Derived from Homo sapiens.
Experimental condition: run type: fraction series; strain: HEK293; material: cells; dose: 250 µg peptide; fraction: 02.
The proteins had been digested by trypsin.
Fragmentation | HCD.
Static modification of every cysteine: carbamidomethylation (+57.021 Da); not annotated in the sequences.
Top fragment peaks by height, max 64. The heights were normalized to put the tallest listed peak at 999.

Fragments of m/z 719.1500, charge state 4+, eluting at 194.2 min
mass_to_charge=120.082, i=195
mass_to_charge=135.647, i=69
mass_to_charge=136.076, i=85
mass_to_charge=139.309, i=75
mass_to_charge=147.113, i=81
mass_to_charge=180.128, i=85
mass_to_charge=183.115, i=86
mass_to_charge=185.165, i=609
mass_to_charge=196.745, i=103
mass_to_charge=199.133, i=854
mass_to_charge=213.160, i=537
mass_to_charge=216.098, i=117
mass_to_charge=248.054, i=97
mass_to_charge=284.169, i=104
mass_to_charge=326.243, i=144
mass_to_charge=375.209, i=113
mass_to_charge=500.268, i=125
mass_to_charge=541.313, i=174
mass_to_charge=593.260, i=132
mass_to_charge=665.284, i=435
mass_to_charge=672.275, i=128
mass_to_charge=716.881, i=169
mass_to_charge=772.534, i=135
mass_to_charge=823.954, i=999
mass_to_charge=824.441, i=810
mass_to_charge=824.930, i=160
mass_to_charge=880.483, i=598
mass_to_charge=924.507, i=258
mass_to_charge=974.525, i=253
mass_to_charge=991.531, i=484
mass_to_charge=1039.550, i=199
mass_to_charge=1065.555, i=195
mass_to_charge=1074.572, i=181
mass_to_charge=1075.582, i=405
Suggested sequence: IVLATNIAETSITINDIVHVVDSGLHK picked at isotope +1 (confidence 0.70) or IVLATN(+0.98)IAETSITINDIVHVVDSGLHK (confidence 0.15)
From protein: ATP-dependent RNA helicase DHX30 (DHX30, Q7L2E3) | Taxon: Homo sapiens | Neutral mass: 2872.571 Da (M+1 peak)
Peak identities (first sequence): y15²⁺ at 823.954; y3²⁺ at 199.133; a2 at 185.165; y16²⁺ at 880.483; b2 at 213.160; y9 at 991.531; y18²⁺ at 974.525; y20-H2O²⁺ at 1065.555; y20²⁺ at 1074.572; y5 at 541.313; y13²⁺ at 716.881; b3 at 326.243; internal-TN at 216.098; y2 at 284.169; y1 at 147.113